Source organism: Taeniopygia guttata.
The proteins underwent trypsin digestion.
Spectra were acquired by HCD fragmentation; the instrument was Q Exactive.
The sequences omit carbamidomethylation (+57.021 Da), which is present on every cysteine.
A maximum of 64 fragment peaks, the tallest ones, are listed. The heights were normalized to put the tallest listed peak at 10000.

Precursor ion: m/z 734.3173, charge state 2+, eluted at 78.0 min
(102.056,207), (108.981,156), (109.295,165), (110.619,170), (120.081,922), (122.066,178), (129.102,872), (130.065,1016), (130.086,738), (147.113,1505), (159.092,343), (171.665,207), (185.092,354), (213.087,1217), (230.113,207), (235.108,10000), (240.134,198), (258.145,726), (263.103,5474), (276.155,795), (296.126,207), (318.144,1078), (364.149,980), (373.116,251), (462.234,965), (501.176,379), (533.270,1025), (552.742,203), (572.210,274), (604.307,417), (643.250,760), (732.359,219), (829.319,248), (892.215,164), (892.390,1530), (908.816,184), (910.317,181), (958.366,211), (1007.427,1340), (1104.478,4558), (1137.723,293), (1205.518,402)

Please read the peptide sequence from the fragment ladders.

For the precursor at m/z 734.3173 in charge state 2+, the neutral mass is 1466.620 Da.

The y ions, taken from the C-terminus, build up from water plus a proton (19.018):
y1 147.113: +128.095 = K
y2 276.155: +129.042 = perhaps E
y3 462.234: +186.079 = W
y4 533.270: +71.036 = A
y5 604.307: +71.037 = A
y6 732.359: +128.052 = Q
y7 892.390: +160.031 = C(+57.02)
y8 1007.427: +115.037 = D
y9 1104.478: +97.051 = P
y10 1205.518: +101.040 = T
From the end of the y ladder to the whole peptide (MH+): 262.11 = a gap that may be D + F (this step gives no order)

Here is the b series, read from the N-terminus and starting from a proton (1.007):
b2 263.103: +262.096 = a gap that may be D + F, or M + M (this step gives no order)
b3 364.149: +101.046 = T

Together the steps give <262.096>TPDCQAAW<129.042>K, with each open stretch written as its mass.

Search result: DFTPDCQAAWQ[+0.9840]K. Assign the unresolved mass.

The gap of 262.096 is DF, calculated 262.095.
The gap of 129.042 is Q[+0.9840], calculated 129.043.
The whole peptide comes to 1466.614 Da, against 1466.620 measured.

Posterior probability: 0.99
Identified fragments:
m/z 120.081: immonium F
m/z 129.102: y1-H2O
m/z 130.086: y1-NH3
m/z 147.113: y1
m/z 159.092: immonium W
m/z 185.092: int PD-CO
m/z 213.087: int PD
m/z 235.108: a2
m/z 258.145: y2-H2O
m/z 263.103: b2
m/z 276.155: y2
m/z 364.149: b3
m/z 373.116: int PDC
m/z 462.234: y3
m/z 501.176: int PDCQ
m/z 533.270: y4
m/z 552.742: y9^2
m/z 572.210: int PDCQA
m/z 604.307: y5
m/z 643.250: int PDCQAA
m/z 732.359: y6
m/z 892.390: y7
m/z 1007.427: y8
m/z 1104.478: y9
m/z 1205.518: y10